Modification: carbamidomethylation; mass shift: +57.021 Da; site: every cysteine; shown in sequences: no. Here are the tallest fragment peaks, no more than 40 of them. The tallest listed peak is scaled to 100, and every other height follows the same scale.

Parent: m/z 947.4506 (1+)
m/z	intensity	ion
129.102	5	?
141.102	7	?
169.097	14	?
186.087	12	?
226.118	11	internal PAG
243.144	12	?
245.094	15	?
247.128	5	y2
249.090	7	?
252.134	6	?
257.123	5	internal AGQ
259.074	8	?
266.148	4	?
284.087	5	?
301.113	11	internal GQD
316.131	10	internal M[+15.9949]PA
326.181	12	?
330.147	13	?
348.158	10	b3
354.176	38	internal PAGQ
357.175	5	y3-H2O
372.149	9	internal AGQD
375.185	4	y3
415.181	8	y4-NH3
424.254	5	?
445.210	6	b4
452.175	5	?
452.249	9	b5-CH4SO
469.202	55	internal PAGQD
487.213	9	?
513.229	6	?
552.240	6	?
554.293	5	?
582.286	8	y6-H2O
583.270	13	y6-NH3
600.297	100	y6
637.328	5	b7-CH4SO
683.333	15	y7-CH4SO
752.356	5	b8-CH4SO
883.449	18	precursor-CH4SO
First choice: VTM[+15.9949]PAGQDL
How sure: 99%
Precursor error: +0.4 ppm | Cleavages seen: 4 of 8 | Stretches of unproven order: V1-M3, A5-G6, D8-L9

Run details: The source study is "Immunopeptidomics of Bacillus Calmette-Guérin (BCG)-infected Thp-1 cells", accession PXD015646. Conditions of this sample: organism: Homo sapiens infected with Mycobacterium bovis BCG; strain: THP-1; material: macrophage-like cells (PMA-differentiated); treatment: infection with BCG-GFP; extract: HLA class I-bound peptides (W6/32 immunoprecipitation); fraction: pooled even HPLC fractions. These peptides were analyzed without prior protease digestion. The mass spectrometer was Orbitrap Fusion Lumos.